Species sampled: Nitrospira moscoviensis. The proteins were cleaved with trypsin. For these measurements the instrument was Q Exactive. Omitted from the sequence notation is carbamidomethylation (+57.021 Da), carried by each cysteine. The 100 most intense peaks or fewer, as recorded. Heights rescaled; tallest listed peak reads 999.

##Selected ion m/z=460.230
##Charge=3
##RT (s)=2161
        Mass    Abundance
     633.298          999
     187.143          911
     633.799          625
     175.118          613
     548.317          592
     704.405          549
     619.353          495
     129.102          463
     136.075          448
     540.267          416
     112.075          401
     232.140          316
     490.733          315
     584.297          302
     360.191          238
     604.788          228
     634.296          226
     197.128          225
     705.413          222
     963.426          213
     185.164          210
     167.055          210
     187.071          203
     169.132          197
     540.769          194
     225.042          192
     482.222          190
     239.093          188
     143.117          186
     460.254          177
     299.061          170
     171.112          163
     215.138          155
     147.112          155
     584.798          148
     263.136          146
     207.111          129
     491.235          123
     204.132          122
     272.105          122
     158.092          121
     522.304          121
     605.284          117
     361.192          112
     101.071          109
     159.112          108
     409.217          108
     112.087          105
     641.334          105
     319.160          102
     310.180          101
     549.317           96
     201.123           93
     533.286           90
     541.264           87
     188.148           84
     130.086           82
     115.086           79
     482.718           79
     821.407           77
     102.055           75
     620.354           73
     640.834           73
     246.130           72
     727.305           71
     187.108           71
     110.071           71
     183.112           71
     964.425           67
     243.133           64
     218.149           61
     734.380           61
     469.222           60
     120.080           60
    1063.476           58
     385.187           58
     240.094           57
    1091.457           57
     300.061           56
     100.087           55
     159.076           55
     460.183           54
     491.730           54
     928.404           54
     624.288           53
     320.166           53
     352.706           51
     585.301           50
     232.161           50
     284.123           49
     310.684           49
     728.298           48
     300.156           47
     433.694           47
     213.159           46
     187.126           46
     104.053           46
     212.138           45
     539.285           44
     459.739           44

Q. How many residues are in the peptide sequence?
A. 11 residues long.

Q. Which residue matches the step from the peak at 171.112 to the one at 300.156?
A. The separation is 129.044, consistent with glutamate (E) at residue mass 129.043.

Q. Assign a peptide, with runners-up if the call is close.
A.
* LGEVPREEMYR (prob. 99%)

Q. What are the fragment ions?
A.
633.298: y10++
633.799: y10++ 13C
175.118: y1
136.075: imm. Y
540.267: y8++
490.733: y7++
604.788: y9++
634.296: y10++ 13C2
963.426: y7-NH3
540.769: y8++ 13C
482.222: y7-NH3++
143.117: a2
171.112: b2
491.235: y7++ 13C
158.092: y1-NH3
605.284: y9++ 13C
112.087: imm. R-NH3
102.055: imm. E
727.305: y5
964.425: y7-NH3 13C
469.222: y3
624.288: y10-H2O++
300.156: b3
433.694: y6-NH3++
104.053: imm. M
Another precursor seems to contribute: VSDPLAYR (2+, m/z 460.74): b2 187.108, y3 409.217, y4 522.304, y5 619.353, y6 734.380